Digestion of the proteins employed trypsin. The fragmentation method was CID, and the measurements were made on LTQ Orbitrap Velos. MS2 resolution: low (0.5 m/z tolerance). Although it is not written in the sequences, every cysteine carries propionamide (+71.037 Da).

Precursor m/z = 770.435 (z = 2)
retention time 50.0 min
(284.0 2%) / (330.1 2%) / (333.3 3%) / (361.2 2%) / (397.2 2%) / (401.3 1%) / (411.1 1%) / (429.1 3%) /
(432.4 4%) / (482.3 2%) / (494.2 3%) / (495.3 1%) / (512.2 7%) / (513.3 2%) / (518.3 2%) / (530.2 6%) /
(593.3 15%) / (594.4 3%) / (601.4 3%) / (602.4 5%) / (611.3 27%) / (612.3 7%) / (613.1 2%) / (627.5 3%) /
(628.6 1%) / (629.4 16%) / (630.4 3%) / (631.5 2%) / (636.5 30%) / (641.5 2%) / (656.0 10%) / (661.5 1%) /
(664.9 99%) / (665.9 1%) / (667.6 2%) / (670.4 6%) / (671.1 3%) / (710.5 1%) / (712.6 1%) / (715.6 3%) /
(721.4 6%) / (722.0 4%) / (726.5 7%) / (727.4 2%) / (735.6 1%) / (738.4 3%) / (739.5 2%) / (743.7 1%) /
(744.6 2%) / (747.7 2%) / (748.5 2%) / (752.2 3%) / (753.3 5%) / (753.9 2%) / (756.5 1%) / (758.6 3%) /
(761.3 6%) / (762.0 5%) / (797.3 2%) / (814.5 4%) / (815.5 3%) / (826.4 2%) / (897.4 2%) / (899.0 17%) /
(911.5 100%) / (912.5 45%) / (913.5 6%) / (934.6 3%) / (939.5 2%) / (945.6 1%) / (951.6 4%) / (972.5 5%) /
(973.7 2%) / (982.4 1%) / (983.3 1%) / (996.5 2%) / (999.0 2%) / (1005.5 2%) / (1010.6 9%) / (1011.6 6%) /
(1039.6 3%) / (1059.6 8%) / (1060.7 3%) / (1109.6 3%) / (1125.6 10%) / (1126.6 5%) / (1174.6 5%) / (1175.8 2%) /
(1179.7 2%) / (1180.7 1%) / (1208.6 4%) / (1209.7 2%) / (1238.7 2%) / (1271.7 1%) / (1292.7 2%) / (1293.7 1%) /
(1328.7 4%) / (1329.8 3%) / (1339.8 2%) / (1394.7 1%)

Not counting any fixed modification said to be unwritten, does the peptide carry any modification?
Nope.

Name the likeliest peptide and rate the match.
TVTLDVPPQDIITK, confident

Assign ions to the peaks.
b_4-18 (397.2), b_5-18 (512.2), b_5-18 isotope (513.3), b_5 (530.2), a_6 (601.4), b_6-18 (611.3), b_6 (629.4), b_6 isotope (630.4), y_12^2 (670.4), b_7 (726.5), b_7 isotope (727.4), y_7-17 (797.3), y_7 (814.5), y_8 (911.5), y_8 isotope (912.5), b_9-17 (934.6), b_9 (951.6), y_9 (1010.6), y_9 isotope (1011.6), y_10 (1125.6), y_10 isotope (1126.6), b_11 (1179.7), b_11 isotope (1180.7)

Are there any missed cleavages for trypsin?
No site was missed.

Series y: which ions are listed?
y7, y8, y9, y10 and y12.